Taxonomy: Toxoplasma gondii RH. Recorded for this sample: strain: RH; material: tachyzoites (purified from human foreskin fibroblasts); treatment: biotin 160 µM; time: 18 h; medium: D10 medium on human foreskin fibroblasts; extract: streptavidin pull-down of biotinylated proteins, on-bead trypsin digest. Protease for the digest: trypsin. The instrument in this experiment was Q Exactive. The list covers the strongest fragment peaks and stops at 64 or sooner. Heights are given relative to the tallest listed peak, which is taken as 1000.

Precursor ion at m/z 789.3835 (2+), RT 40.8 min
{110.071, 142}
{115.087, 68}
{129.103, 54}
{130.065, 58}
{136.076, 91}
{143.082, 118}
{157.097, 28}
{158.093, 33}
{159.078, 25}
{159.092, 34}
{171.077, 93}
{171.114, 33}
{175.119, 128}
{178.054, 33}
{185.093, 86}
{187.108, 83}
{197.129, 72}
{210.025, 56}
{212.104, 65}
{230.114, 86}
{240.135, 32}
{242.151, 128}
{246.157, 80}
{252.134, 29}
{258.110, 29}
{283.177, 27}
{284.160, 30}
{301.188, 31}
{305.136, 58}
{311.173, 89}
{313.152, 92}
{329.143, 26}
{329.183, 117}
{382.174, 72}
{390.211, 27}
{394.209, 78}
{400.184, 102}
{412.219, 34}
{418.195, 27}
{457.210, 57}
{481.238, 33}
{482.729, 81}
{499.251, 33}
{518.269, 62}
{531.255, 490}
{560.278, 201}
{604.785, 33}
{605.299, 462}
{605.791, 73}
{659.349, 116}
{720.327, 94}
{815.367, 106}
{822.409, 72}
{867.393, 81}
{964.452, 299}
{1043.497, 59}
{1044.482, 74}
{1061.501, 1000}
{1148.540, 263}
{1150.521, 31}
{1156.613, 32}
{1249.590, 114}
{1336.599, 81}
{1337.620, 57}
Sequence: AAVSTSPPFDSGASQR
Confidence in the match: 99%
Modifications: none
Chemical formula: C66H104N20O25
Calculated monoisotopic mass: 1576.7481 Da
Mass error: +2.7 ppm
Backbone bonds with an ion: 12 of 15
Protein match: Biotin-requiring enzyme domain-containing protein (TGVEG_269600, V5BMW8)
Protein's organism: Toxoplasma gondii
Neutral mass: 1576.752 Da
Stretches of unproven order: G12-A13, S14-Q15
Peak annotations:
{110.071, 142} (?)
{115.087, 68} (a2)
{129.103, 54} (?)
{130.065, 58} (?)
{136.076, 91} (?)
{143.082, 118} (b2)
{157.097, 28} (int(SP-CO))
{158.093, 33} (y1-NH3)
{159.078, 25} (int(AS))
{159.092, 34} (?)
{171.077, 93} (?)
{171.114, 33} (int(AV))
{175.119, 128} (y1)
{178.054, 33} (?)
{185.093, 86} (int(SP))
{187.108, 83} (int(VS))
{197.129, 72} (?)
{210.025, 56} (?)
{212.104, 65} (?)
{230.114, 86} (?)
{240.135, 32} (?)
{242.151, 128} (b3)
{246.157, 80} (?)
{252.134, 29} (?)
{258.110, 29} (?)
{283.177, 27} (?)
{284.160, 30} (?)
{301.188, 31} (a4)
{305.136, 58} (?)
{311.173, 89} (b4-H2O)
{313.152, 92} (?)
{329.143, 26} (?)
{329.183, 117} (b4)
{382.174, 72} (?)
{390.211, 27} (y3)
{394.209, 78} (?)
{400.184, 102} (?)
{412.219, 34} (b5-H2O)
{418.195, 27} (?)
{457.210, 57} (int(PPFD))
{481.238, 33} (?)
{482.729, 81} (y9²⁺)
{499.251, 33} (b6-H2O)
{518.269, 62} (y5)
{531.255, 490} (y10²⁺)
{560.278, 201} (?)
{604.785, 33} (?)
{605.299, 462} (y6)
{605.791, 73} (?)
{659.349, 116} (?)
{720.327, 94} (y7)
{815.367, 106} (?)
{822.409, 72} (?)
{867.393, 81} (y8)
{964.452, 299} (y9)
{1043.497, 59} (y10-H2O)
{1044.482, 74} (y10-NH3)
{1061.501, 1000} (y10)
{1148.540, 263} (y11)
{1150.521, 31} (?)
{1156.613, 32} (?)
{1249.590, 114} (y12)
{1336.599, 81} (y13)
{1337.620, 57} (?)